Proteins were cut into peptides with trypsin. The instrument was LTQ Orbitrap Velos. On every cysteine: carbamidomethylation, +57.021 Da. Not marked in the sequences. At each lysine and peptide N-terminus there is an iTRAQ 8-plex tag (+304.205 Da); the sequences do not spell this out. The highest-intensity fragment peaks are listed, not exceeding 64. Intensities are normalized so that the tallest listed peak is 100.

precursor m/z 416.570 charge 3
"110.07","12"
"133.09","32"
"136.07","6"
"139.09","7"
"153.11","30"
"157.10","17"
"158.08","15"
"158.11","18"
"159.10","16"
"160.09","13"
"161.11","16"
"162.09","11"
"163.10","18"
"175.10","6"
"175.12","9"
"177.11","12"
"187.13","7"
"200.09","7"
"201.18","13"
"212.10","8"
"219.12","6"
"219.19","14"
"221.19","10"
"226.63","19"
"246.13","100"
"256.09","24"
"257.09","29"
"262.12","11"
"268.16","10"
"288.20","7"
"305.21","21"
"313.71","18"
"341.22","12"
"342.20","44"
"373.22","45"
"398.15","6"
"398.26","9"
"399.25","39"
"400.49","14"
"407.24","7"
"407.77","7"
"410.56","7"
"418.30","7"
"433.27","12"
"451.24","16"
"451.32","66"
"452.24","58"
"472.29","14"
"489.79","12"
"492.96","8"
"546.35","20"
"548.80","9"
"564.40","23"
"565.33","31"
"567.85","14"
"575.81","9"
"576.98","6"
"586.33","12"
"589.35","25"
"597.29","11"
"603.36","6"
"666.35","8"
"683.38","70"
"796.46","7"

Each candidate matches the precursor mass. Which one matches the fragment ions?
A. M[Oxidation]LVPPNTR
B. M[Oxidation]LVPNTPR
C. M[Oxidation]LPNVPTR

C, M[Oxidation]LPNVPTR.

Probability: 90%
Assignments:
m/z 175.12: y1+
m/z 342.20: y6++
m/z 373.22: y3+
m/z 452.24: b1+
m/z 472.29: y4+
m/z 565.33: b2+
m/z 586.33: y5+
m/z 666.35: y6-NH3+
m/z 683.38: y6+
m/z 796.46: y7+